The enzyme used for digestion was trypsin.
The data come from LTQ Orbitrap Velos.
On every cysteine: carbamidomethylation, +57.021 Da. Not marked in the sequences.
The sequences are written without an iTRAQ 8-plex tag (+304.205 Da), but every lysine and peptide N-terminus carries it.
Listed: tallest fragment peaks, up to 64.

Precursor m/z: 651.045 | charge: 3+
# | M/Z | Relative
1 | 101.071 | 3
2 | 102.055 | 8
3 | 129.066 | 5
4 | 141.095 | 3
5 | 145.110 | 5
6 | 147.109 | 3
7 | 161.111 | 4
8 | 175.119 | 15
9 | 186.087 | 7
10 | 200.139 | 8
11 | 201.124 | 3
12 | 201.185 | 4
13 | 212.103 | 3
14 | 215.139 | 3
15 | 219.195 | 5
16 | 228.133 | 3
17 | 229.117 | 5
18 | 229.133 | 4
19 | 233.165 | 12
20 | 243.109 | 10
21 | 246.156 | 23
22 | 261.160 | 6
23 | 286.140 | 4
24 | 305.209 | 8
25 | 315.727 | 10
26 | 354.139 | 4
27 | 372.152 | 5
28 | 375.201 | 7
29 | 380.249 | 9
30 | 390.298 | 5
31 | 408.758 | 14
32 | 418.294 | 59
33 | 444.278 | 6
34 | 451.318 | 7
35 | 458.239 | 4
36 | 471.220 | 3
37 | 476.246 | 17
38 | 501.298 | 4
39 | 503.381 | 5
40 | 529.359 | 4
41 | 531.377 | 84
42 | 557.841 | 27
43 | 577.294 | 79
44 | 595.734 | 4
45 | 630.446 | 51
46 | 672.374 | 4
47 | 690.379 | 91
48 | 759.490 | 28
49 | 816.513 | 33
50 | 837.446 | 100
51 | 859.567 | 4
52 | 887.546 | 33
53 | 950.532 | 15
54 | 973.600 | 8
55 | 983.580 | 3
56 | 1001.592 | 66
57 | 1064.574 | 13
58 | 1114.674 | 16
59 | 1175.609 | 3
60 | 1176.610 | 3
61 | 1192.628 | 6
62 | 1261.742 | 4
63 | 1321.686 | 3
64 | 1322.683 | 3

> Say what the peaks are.
101.071 = internal-GA-CO; 102.055 = imm. E; 129.066 = internal-GA; 175.119 = y1; 186.087 = internal-AN; 200.139 = internal-NL-CO; 201.124 = internal-VE-CO; 215.139 = internal-IT; 228.133 = internal-NL; 229.117 = internal-VE; 229.133 = y2-NH3; 233.165 = internal-LF-CO; 243.109 = internal-GAN; 246.156 = y2; 261.160 = internal-LF; 286.140 = internal-VEG; 372.152 = internal-EGAN; 375.201 = y3; 390.298 = a1; 418.294 = b1; 458.239 = y4-H2O; 476.246 = y4; 503.381 = a2; 531.377 = b2; 577.294 = y5; 630.446 = b3; 672.374 = y6-H2O; 690.379 = y6; 759.490 = b4; 816.513 = b5; 837.446 = y7; 887.546 = b6; 950.532 = y8; 973.600 = a7; 983.580 = b7-H2O; 1001.592 = b7; 1064.574 = y9; 1114.674 = b8; 1175.609 = y11-NH3; 1176.610 = y11-NH3 isotope; 1192.628 = y11; 1261.742 = b9; 1321.686 = y12; 1322.683 = y12 isotope

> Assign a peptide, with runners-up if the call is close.
LIVEGANLFITTEAR
Probability: 99%

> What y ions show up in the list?
y1, y2, y3, y4, y5, y6, y7, y8, y9, y11 and y12.

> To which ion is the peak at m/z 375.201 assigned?
m/z: 375.201 | Ion: y3 | Description: the last 3 residues (EAR), charge 1+

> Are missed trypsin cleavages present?
No, none.